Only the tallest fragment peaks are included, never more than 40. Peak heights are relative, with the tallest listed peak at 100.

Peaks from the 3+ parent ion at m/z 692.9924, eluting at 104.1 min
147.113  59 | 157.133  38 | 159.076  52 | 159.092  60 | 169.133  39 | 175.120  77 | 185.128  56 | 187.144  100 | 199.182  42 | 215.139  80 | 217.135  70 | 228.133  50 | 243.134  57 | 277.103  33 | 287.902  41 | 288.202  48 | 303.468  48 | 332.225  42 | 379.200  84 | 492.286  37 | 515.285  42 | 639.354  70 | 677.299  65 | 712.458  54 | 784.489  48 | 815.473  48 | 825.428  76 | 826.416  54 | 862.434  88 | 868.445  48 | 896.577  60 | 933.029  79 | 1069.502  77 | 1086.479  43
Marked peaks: y1 (147.113); y3 (379.200); y4 (492.286); y5 (639.354); y6 (825.428); y8 (1069.502); imm. W (159.092)
Best hit: GKGSATEFTEDEWFITMK
ID confidence: probable
Modifications: none
Formula: C93H137N21O31S
Precursor error: +2.1 ppm
Intensity explained: 24%
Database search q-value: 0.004
Source protein: non-reducing end alpha-L-arabinofuranosidase (BATR1942_12015, A0ABM5LZJ5)
Position in protein: 247-264
Residues the ladder does not order: G1-E10, D11-E12, T16-M17

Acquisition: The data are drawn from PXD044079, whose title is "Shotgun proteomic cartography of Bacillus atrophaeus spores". Sample species: Bacillus atrophaeus ATCC 9372. Sample conditions: strain: ATCC 9372; material: spores; extract: SDS-PAGE single band, trypsin digest. Proteins were subjected to digestion with trypsin. The instrument was Q Exactive HF.